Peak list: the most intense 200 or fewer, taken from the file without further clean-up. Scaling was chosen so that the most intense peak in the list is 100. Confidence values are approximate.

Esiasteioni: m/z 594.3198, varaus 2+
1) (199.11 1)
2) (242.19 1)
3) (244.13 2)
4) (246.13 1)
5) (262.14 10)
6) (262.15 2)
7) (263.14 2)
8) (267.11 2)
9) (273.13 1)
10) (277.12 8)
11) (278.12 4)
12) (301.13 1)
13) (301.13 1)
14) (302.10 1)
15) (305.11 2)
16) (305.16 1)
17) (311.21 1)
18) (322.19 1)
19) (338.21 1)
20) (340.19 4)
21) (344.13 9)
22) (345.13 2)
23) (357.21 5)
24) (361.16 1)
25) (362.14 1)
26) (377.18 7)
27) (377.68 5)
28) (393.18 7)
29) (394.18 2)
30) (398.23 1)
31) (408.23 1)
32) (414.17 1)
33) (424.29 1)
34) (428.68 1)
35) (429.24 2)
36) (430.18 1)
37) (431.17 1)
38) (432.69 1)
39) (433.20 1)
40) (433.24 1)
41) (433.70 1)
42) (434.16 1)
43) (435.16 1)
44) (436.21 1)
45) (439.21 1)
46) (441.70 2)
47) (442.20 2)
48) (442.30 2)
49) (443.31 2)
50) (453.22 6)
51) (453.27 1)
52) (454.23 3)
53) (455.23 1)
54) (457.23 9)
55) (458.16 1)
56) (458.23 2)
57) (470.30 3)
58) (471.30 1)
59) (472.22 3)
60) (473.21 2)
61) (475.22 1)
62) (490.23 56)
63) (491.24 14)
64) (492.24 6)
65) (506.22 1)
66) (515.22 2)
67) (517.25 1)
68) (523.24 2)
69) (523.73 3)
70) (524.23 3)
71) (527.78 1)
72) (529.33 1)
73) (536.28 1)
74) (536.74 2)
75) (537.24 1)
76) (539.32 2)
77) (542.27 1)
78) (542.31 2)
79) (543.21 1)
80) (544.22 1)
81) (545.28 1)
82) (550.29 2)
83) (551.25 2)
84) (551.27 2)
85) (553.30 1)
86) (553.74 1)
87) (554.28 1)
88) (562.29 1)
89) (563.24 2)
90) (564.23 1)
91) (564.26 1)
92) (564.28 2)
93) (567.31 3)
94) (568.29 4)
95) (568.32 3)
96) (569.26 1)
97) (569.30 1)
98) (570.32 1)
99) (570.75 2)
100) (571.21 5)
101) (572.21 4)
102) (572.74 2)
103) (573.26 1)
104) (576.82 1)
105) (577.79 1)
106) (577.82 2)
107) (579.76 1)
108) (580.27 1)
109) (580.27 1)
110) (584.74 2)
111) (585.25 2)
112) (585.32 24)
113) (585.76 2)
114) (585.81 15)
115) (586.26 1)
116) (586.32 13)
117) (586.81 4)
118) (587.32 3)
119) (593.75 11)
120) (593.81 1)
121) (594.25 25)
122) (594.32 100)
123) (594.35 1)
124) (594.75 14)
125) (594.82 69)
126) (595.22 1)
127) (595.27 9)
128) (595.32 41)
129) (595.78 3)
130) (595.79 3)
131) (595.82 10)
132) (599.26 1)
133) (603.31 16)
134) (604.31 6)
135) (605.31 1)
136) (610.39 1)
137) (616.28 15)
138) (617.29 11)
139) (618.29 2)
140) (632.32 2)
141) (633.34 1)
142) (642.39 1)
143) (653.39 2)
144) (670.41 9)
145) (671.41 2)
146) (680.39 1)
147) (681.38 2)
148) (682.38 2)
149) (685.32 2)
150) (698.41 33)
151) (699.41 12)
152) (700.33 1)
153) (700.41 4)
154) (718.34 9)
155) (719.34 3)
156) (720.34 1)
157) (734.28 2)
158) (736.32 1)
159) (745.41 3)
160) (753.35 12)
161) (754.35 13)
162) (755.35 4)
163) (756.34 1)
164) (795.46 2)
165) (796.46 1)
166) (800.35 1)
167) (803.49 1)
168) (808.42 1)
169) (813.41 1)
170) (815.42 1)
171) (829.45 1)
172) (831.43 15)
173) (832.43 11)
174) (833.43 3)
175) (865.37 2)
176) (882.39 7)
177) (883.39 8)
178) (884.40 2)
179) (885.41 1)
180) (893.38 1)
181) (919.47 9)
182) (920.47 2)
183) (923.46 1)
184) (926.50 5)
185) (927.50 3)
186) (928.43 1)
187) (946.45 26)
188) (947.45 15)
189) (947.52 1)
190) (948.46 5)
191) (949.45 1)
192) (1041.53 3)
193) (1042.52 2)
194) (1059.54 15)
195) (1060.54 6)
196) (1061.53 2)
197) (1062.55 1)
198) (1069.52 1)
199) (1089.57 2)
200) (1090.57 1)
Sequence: KLDLDIPMDK (almost certain)
Calculated mass: 1186.6268 Da
Cleavages seen: 9 of 9
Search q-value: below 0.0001
Protein: DNA-directed RNA polymerase subunit beta (rpoB, A0A444W1D3)
Location: 368-377
Neutral mass: 1186.625 Da
Explained peaks:
m/z 242.19: b2
m/z 244.13: y2-H2O
m/z 262.14: y2
m/z 340.19: b3-NH3
m/z 344.13: internal PMD
m/z 345.13: internal PMD isotope
m/z 357.21: b3
m/z 393.18: y3
m/z 394.18: y3 isotope
m/z 398.23: b7++
m/z 442.30: a4
m/z 453.27: b4-NH3
m/z 457.23: internal LDLD
m/z 458.23: internal LDLD isotope
m/z 470.30: b4
m/z 471.30: b4 isotope
m/z 472.22: y4-H2O
m/z 473.21: y4-NH3
m/z 490.23: y4
m/z 491.24: y4 isotope
m/z 492.24: y4 2nd isotope
m/z 567.31: b5-H2O
m/z 568.29: b5-NH3
m/z 569.30: b5-NH3 isotope
m/z 585.32: b5
m/z 585.81: precursor-NH3++
m/z 594.32: precursor++
m/z 594.82: precursor++ isotope
m/z 595.32: precursor++ 2nd isotope
m/z 595.82: precursor++ 3rd isotope
m/z 603.31: y5
m/z 604.31: y5 isotope
m/z 670.41: a6
m/z 671.41: a6 isotope
m/z 680.39: b6-H2O
m/z 681.38: b6-NH3
m/z 698.41: b6
m/z 699.41: b6 isotope
m/z 700.33: y6-H2O
m/z 700.41: b6 2nd isotope
m/z 718.34: y6
m/z 719.34: y6 isotope
m/z 795.46: b7
m/z 796.46: b7 isotope
m/z 813.41: y7-H2O
m/z 831.43: y7
m/z 832.43: y7 isotope
m/z 833.43: y7 2nd isotope
m/z 926.50: b8
m/z 927.50: b8 isotope
m/z 946.45: y8
m/z 947.45: y8 isotope
m/z 948.46: y8 2nd isotope
m/z 949.45: y8 3rd isotope
m/z 1041.53: b9
m/z 1042.52: b9 isotope
m/z 1059.54: y9
m/z 1060.54: y9 isotope
m/z 1061.53: y9 2nd isotope

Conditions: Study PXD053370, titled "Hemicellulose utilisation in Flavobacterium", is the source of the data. Taxon: Flavobacterium sp. F52. Experimental condition: strain: DSM2064 (UW101); material: whole cells; medium: minimal A medium with xyloglucan. Protein cleavage by trypsin. Tandem mass spectra were obtained on Orbitrap Fusion.